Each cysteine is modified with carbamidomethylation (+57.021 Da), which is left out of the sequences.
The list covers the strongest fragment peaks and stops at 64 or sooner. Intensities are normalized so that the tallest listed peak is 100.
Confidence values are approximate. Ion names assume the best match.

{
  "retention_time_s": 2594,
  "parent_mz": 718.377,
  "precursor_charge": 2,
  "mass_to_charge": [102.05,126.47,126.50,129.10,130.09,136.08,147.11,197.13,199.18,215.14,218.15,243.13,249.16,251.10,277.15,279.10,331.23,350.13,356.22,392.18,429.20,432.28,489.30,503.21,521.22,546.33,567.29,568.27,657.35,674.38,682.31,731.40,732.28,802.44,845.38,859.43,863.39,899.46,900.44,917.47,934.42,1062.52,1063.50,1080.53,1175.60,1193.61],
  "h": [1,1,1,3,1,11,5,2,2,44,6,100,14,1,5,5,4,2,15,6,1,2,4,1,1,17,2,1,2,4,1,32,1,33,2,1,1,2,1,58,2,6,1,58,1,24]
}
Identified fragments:
mz,ion
147.11,y1 +K
218.15,y2 +A
331.23,y3 +L
432.28,y4 +T
489.30,y5 +G
546.33,y6 +G
674.38,y7 +Q
731.40,y8 +G
802.44,y9 +A
917.47,y10 +D
1080.53,y11 +Y
1193.61,y12 +I
243.13,b2 +LE
356.22,b3 +I
129.10,y1-H2O
130.09,y1-NH3
657.35,y7-NH3
899.46,y10-H2O
900.44,y10-NH3
1062.52,y11-H2O
1063.50,y11-NH3
1175.60,y12-H2O
215.14,a2
249.16,internal-IY-CO
251.10,internal-YD-CO
277.15,internal-IY
279.10,internal-YD
350.13,internal-YDA
392.18,internal-IYD
102.05,immonium E
136.08,immonium Y
Top candidate: LEIYDAGQGGTLAK (99%)
Modified residues: none
Elemental formula: C63H102N16O22
Calculated monoisotopic mass: 1434.7355 Da
Intensity explained: 96%
Bonds covered: 12 of 13
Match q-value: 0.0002
Species: Sordaria macrospora
Order not shown by the fragments: L1-E2

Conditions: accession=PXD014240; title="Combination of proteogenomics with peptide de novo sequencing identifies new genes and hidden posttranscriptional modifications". The origin of the sample is Sordaria macrospora. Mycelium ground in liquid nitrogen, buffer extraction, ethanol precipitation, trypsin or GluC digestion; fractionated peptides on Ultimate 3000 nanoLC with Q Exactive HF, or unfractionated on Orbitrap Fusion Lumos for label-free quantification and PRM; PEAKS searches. Recorded for this sample: strain: R19027 (wild type); genotype: wild type; genome: PRJNA391581; material: mycelium; time: 7 days; medium: BMM liquid medium; method: trypsin digestion, pH 8. Peptides were generated by digestion with trypsin.